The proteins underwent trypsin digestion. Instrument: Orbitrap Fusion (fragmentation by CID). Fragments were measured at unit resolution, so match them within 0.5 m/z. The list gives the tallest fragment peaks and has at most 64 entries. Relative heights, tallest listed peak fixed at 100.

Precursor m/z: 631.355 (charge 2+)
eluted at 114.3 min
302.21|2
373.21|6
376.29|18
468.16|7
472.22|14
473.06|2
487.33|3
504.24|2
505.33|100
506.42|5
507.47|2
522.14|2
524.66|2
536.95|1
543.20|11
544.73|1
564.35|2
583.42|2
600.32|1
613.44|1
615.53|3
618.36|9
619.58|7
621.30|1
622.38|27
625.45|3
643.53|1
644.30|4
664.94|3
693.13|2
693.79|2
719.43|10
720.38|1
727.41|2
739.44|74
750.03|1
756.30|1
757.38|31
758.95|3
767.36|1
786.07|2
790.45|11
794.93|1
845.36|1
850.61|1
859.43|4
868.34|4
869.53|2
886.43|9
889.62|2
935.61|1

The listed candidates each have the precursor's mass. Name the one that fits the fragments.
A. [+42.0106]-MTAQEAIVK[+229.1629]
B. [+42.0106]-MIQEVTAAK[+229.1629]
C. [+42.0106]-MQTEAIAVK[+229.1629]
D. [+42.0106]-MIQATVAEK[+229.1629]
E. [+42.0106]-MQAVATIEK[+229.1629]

E

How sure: near certain
Peak labels: 302.21 b2 | 373.21 b3 | 376.29 y1 | 472.22 b4 | 473.06 b4 isotope | 487.33 y2-H2O | 505.33 y2 | 506.42 y2 isotope | 543.20 b5 | 618.36 y3 | 622.38 prec-H2O^2+ | 644.30 b6 | 719.43 y4 | 720.38 y4 isotope | 739.44 b7-H2O | 757.38 b7 | 790.45 y5 | 868.34 b8-H2O | 886.43 b8